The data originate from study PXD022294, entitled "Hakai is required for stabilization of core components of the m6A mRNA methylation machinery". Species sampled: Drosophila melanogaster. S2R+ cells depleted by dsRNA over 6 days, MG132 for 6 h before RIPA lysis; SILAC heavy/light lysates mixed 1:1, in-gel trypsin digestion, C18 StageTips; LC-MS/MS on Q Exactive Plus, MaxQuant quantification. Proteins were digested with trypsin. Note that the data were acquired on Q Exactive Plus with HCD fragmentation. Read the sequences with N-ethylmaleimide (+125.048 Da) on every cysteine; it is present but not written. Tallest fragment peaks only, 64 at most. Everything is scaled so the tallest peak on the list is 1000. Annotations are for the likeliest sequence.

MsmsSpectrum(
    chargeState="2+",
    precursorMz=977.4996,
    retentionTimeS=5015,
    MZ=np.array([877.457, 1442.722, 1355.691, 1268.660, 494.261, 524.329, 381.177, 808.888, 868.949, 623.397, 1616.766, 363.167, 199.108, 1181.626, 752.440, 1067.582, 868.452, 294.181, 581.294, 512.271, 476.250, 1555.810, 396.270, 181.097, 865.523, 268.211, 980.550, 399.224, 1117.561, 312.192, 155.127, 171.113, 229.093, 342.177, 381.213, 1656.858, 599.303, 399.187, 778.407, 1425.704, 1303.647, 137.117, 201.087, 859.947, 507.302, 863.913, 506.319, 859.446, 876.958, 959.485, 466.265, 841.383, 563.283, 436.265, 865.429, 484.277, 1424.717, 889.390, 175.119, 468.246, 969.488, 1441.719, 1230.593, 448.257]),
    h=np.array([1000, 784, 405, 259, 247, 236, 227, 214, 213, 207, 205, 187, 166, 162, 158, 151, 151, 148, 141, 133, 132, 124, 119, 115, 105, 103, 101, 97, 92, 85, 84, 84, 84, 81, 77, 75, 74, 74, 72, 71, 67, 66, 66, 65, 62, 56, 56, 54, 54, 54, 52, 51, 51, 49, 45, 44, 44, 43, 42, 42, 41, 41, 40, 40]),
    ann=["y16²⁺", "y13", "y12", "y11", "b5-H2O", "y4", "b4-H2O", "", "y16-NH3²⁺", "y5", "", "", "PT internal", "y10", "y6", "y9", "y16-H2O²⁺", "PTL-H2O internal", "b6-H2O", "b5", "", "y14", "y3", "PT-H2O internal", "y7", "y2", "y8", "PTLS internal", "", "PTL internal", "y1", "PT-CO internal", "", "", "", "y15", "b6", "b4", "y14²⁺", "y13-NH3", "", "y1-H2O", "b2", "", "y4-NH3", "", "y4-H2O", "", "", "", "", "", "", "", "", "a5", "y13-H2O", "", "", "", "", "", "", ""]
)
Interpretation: EAPTLSSSNSDLEVQQLK(+8)
Confidence in the match: 99%
PTMs: a heavy SILAC label on K18
Molecular formula: C75[13C]6H136N20[15N]2O33
Calculated mass: 1952.9782 Da
Mass error: +3.3 ppm
Share of listed intensity explained: 77%
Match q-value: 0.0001
Observed mass: 1952.985 Da